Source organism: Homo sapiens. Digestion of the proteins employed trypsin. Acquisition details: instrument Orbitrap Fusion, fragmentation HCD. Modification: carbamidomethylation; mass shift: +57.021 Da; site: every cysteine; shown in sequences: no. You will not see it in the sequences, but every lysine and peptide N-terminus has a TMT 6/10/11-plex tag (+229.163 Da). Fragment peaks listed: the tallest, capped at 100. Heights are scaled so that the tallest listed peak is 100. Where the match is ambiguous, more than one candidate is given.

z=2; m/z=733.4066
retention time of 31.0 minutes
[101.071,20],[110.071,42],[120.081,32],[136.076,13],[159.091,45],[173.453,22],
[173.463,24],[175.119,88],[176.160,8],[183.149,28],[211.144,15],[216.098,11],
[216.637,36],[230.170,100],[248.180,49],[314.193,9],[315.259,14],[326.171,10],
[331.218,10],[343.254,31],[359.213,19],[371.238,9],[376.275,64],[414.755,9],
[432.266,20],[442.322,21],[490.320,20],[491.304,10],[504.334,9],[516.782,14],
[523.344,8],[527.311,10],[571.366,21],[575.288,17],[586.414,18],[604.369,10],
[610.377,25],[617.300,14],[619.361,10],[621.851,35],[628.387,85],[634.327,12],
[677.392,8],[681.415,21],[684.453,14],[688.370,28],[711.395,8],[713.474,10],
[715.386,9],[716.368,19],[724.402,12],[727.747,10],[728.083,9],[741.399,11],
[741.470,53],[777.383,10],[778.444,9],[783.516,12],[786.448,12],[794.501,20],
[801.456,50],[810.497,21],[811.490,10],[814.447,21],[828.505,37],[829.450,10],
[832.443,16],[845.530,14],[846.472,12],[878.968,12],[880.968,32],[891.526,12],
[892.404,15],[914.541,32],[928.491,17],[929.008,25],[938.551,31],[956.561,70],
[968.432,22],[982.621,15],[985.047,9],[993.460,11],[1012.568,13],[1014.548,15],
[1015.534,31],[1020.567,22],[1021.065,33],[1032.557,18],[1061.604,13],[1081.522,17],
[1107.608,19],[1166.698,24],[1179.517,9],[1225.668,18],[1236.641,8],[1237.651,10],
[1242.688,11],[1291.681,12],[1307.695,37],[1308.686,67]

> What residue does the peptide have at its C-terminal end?
Arginine, written R.

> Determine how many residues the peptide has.
10 residues.

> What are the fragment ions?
{"immonium F": 120.081, "y1": 175.119, "whole tag": 230.170, "a1": 331.218, "b1": 359.213, "b3": 575.288, "b4": 688.370, "precursor-H2O^2": 724.402, "y6": 778.444, "b5": 801.456, "y7": 891.526, "b6": 914.541, "y8": 1020.567, "b7": 1061.604, "y9": 1107.608, "b9": 1291.681}

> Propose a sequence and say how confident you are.
ESELLLFTER (confidence 99%)

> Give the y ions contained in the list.
y1, y6, y7, y8 and y9.

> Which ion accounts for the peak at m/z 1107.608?
Peak m/z 1107.608 -> y9: the last 9 residues (SELLLFTER), charge 1+.